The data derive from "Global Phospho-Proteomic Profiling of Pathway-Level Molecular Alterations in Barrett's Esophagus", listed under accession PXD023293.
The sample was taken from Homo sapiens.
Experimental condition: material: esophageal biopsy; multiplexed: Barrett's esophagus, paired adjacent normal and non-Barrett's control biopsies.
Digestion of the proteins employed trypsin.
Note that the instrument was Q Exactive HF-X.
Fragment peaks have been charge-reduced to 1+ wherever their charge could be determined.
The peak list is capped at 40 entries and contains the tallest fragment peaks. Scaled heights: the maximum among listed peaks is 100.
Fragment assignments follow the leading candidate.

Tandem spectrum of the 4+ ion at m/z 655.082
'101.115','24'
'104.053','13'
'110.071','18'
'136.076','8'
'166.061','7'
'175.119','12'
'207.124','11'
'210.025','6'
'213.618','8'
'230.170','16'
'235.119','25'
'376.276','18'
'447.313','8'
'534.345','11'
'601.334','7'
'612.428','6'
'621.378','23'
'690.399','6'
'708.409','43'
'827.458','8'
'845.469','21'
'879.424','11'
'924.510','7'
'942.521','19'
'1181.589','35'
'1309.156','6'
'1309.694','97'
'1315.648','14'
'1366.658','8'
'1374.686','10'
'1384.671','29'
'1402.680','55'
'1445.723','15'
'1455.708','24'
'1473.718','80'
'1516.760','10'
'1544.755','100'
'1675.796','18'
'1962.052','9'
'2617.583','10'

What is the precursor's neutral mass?
Evaluating 4 × (m/z − 1.00728) gives 2616.299 Da.

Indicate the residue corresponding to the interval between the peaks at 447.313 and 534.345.
The spacing of 87.032 matches serine (S), whose residue mass is 87.032.

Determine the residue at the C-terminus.
K, that is, lysine.

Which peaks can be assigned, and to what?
{"y1": 376.28, "y2": 447.31, "y3": 534.35, "y4": 621.38, "y5": 708.41, "y6": 845.47, "y7": 942.52, "b10": 1315.65, "b11": 1402.68, "b12": 1473.72, "b13": 1544.76, "b14": 1675.80, "y5-H2O": 690.40, "y6-H2O": 827.46, "y7-H2O": 924.51, "b11-H2O": 1384.67, "b12-H2O": 1455.71, "a11": 1374.69, "a12": 1445.72, "a13": 1516.76, "p++": 1309.16, "internal-PH-CO": 207.12, "internal-PH": 235.12, "imm. M": 104.05, "imm. H": 110.07, "imm. Y": 136.08, "cleaved tag": 230.17}

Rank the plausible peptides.
* [TMT6plex]-YRPGYSSSSTSAAMPHSSSAK[TMT6plex]	very high

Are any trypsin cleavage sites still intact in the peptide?
No missed cleavages.

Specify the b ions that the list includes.
b10, b11, b12, b13 and b14.

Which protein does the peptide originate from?
Palmitoyltransferase ZDHHC5 (ZDHHC5, Q9C0B5), residues 354 to 374.